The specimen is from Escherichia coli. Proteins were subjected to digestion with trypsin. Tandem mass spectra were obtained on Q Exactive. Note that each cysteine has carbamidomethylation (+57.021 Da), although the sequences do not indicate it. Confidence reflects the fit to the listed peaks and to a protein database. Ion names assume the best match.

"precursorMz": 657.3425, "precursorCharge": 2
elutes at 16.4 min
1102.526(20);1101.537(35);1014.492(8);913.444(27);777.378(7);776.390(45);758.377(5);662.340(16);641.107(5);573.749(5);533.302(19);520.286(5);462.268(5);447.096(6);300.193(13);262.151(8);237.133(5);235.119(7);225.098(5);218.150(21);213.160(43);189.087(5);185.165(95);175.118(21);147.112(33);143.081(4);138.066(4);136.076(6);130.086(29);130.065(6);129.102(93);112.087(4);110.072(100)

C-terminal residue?
R, that is, arginine.

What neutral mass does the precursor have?
Mass (neutral) 1312.670 Da, computed as (m/z − 1.00728) × 2.

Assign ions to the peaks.
- y1 +R, 175.118
- y2 +S, 262.151
- y4 +SL, 462.268
- y5 +A, 533.302
- y6 +E, 662.340
- y7 +N, 776.390
- y8 +H, 913.444
- y9 +T, 1014.492
- y10 +S, 1101.537
- b2 +LV, 213.160
- b3 +S, 300.193
- y7-H2O, 758.377
- b5-H2O, 520.286
- a2, 185.165
- int ST, 189.087
- Imm-H, 110.072
- Imm-R-NH3, 112.087

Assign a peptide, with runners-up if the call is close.
LVSTHNEASLSR
P(correct): 99%